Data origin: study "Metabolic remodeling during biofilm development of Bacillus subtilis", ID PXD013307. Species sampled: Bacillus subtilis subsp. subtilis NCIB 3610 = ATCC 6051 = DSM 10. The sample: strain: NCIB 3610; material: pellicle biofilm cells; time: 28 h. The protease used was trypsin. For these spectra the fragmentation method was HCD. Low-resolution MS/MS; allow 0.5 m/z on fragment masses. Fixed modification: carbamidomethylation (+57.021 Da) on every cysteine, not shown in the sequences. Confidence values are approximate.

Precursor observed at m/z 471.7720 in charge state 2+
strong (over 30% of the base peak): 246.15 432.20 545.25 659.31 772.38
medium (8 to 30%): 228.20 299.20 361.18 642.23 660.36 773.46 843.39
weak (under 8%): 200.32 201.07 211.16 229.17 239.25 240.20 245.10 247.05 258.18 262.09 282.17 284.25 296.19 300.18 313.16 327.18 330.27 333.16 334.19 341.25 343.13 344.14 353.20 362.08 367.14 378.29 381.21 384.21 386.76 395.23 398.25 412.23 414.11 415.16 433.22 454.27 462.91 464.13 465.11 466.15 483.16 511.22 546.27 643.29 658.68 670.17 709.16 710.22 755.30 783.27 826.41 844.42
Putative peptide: VAINLADAR, 99%
Modifications: none | Elemental formula: C40H71N13O13 | Explained intensity: 77% | Cleavages seen: 7 of 8 | Species: Bacillus subtilis | Precursor neutral mass: 941.529 Da | Stretches of unproven order: A8-R9
Peak identities: y2-H2O at 228.20 | y2 at 246.15 | b3 at 284.25 | y3-H2O at 343.13 | y3-NH3 at 344.14 | y3 at 361.18 | y3 iso1 at 362.08 | b4-NH3 at 381.21 | b4 at 398.25 | y4 at 432.20 | y4 iso1 at 433.22 | b5 at 511.22 | y5 at 545.25 | y5 iso1 at 546.27 | y6-NH3 at 642.23 | y6-NH3 iso1 at 643.29 | y6 at 659.31 | y6 iso1 at 660.36 | y7 at 772.38 | y7 iso1 at 773.46 | y8-NH3 at 826.41 | y8 at 843.39 | y8 iso1 at 844.42